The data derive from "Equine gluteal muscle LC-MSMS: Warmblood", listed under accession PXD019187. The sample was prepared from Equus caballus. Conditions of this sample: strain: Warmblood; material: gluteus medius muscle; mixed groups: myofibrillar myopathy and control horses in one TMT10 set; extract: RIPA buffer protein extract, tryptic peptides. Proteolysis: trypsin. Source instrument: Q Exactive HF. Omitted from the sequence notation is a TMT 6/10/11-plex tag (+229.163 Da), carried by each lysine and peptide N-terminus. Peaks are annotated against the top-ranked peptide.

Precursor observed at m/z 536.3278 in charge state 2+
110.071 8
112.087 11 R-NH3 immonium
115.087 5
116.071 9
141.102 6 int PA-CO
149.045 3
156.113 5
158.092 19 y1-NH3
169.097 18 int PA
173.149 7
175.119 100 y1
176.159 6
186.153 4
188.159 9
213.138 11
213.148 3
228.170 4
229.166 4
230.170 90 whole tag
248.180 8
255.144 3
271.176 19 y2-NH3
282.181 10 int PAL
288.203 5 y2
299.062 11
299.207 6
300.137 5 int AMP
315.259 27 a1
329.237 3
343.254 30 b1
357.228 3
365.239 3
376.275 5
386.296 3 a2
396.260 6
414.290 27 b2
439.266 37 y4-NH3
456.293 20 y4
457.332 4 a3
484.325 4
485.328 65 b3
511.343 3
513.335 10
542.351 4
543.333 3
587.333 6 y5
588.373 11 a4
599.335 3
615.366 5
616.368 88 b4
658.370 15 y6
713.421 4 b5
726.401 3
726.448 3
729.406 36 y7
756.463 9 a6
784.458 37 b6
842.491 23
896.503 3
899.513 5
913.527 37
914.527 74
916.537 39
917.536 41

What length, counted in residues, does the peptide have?
Residue count: 8.

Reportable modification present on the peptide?
Modifications to report: none.

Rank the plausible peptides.
LAAMPALR
Confidence: very high, 99%
Next best: none